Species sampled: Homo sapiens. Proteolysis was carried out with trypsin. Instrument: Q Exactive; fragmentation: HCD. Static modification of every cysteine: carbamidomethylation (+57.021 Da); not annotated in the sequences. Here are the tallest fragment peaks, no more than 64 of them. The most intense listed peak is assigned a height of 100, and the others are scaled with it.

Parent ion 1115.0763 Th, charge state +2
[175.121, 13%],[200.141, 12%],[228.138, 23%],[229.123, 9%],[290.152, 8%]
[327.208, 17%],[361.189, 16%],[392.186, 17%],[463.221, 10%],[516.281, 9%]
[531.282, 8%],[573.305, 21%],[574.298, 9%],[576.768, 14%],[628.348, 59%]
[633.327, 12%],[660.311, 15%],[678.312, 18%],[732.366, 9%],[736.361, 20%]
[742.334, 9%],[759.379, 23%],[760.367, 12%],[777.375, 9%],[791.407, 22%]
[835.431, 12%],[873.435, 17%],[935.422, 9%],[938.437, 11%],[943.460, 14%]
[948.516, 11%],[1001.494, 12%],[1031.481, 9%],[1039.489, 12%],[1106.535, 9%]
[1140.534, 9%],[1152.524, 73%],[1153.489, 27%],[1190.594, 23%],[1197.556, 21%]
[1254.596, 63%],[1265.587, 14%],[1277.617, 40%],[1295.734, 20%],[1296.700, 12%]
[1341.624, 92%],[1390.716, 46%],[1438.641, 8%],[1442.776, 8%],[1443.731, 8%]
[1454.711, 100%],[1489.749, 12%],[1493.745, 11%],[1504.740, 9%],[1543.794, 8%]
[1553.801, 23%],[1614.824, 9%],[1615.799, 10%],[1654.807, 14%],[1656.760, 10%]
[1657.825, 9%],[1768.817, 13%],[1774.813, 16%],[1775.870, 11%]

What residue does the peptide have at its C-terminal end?
Lysine, i.e. K.

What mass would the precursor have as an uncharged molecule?
A neutral mass of 2228.138 Da follows from (m/z − 1.00728) × 2.

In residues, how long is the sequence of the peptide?
Residue count: 21.

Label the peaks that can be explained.
516.281 is y6; 573.305 is y7 +G; 736.361 is y8 +Y; 835.431 is y9 +V; 948.516 is y10 +L; 1295.734 is y13 +PHL; 1442.776 is y14 +F; 1614.824 is y16 +GD; 1001.494 is y19²⁺ +VQC; 228.138 is b2 +NL; 327.208 is b3 +V; 1031.481 is b9; 1493.745 is b13; 943.460 is y18-NH3²⁺; 200.141 is a2; 1106.535 is precursor-NH3²⁺

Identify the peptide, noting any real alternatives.
#1 NLVQCGDFPHLLVYGPSGAGK (99%)
Likely interfering peptide: DLYANTVLSGGTTM[Oxidation]YPGIADR, charge 2, m/z 1116.05; its peaks: 175.121 is y1; 463.221 is b4; 678.312 is b6; 777.375 is b7; 791.407 is y7; 938.437 is y8; 1039.489 is y9; 1140.534 is y10; 1197.556 is y11; 1654.807 is y16